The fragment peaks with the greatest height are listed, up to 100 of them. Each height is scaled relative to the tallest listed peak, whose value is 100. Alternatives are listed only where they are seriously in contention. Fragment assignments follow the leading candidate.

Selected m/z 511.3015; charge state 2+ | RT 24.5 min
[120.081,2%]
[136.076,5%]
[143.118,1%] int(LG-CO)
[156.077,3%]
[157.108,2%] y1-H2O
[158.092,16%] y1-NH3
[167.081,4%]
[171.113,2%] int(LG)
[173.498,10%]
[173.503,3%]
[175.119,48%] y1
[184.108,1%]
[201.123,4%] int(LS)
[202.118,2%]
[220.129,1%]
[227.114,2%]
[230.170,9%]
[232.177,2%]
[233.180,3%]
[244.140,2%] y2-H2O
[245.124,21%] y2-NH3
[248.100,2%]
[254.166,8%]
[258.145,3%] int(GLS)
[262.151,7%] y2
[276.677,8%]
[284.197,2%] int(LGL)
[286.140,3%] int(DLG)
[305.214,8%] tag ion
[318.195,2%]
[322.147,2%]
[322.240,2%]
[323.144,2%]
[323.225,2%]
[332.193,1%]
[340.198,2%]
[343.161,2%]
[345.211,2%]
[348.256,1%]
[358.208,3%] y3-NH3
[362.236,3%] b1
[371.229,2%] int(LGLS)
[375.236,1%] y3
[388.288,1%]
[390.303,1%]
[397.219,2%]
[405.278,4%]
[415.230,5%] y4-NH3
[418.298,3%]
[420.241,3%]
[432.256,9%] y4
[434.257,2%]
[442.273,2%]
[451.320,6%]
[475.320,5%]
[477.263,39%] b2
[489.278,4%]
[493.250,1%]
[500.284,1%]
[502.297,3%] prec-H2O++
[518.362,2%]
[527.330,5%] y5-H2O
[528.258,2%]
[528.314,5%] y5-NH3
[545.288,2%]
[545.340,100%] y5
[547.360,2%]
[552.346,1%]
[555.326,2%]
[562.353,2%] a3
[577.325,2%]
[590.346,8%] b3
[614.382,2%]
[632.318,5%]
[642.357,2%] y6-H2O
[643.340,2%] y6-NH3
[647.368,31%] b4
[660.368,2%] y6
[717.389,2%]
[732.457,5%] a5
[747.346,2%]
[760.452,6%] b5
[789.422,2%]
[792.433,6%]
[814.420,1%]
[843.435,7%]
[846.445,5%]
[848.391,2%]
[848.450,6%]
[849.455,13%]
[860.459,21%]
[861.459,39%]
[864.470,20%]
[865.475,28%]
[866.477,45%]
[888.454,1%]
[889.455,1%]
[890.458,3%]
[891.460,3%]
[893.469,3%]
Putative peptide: (tmtpro)-GDLGLSR - possible, 50%; or (tmtpro)-GDIGLSR - possible, 50%
These differ only by I and L, which have the same mass.
Observed mass: 1020.588 Da

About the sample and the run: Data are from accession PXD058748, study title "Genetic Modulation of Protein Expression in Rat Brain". The biological material was derived from Rattus norvegicus. Sample details: material: whole brain. Enzymatic digestion was performed using trypsin. Instrument: Orbitrap Fusion (fragmentation by HCD).